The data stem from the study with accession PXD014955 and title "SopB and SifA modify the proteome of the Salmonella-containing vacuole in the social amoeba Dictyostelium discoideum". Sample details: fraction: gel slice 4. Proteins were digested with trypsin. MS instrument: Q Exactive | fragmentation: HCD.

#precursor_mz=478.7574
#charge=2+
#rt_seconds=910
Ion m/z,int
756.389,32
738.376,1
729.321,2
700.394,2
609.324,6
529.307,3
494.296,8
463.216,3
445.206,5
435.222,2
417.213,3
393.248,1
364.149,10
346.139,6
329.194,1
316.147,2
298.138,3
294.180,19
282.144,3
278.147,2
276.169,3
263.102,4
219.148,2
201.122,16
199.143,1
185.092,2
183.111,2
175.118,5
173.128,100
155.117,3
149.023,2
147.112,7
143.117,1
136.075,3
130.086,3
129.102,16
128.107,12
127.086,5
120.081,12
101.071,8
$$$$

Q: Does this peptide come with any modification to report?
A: None.

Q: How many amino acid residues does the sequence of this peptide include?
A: It contains 8 residues.

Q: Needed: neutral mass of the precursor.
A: Using (m/z − 1.00728) × 2, the mass is 955.500 Da.

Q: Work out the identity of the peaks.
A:
ion	m/z
y1	147.112
y2	294.180
y3	393.248
y4	494.296
y5	609.324
y6	756.389
b2	201.122
b4	463.216
y1-H2O	129.102
y1-NH3	130.086
y2-H2O	276.169
y6-H2O	738.376
b2-H2O	183.111
b4-H2O	445.206
a2	173.128
a4	435.222
FD internal	263.102
DTV-H2O internal	298.138
DTV internal	316.147
FDT-H2O internal	346.139
FDT internal	364.149
imm(F)	120.081

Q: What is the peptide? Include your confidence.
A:
- TVFDTVFK, high, 99%

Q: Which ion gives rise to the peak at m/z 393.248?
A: At m/z 393.248: y3, corresponding to the last 3 residues (VFK), charge 1+.

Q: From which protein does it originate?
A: Type I phosphodiesterase/nucleotide pyrophosphatase family protein (DDB_G0285897, Q54MJ8, Dictyostelium discoideum), residues 311 to 318.

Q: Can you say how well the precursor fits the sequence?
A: The deviation from the calculated m/z of 478.7580 is -1.3 ppm.